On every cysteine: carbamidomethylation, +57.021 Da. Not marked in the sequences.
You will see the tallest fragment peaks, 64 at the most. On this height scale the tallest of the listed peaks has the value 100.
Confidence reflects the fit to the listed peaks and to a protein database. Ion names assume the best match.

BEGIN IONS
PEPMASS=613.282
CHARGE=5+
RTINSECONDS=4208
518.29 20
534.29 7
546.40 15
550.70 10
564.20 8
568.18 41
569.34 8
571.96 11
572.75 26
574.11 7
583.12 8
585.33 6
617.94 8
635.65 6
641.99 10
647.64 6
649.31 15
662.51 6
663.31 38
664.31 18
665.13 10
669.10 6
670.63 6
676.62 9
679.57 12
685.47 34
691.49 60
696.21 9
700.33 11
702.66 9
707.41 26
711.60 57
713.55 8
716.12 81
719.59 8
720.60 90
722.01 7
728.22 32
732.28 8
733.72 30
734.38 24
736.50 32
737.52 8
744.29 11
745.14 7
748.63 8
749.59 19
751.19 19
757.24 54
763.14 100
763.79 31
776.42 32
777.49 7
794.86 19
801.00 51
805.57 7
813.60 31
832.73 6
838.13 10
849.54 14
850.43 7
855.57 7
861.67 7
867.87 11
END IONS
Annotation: 518.29 y4, 649.31 y5 +M, 736.50 y6 +S, 849.54 y7 +L, 691.49 y18^3, 534.29 b5, 663.31 b6 +E, 776.42 b7 +L, 664.31 b6 isotope, 737.52 y6 isotope, 777.49 b7 isotope, 850.43 y7 isotope
Call: ALYDAELSQMQTHISDTSVVLSMDNNR plus an aluminium ion in place of three protons (+23.958 Da), site not determined (90%)
Observed mass: 3061.374 Da

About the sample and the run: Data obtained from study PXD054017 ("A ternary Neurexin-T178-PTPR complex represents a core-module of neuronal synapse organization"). Organisms in this study: Mus musculus and Rattus norvegicus. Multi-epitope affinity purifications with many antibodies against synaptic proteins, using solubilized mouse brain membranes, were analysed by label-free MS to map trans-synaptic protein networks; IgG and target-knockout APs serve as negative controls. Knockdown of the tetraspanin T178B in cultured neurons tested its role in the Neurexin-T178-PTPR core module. Sample details: material: brain membrane fraction; genotype: HA-NLGN1 knock-in; treatment: affinity purification with anti-HA-NLGN1; method: Orbitrap Elite, CID top10. Digest: trypsin. Expect fragment mass errors of up to 0.5 m/z.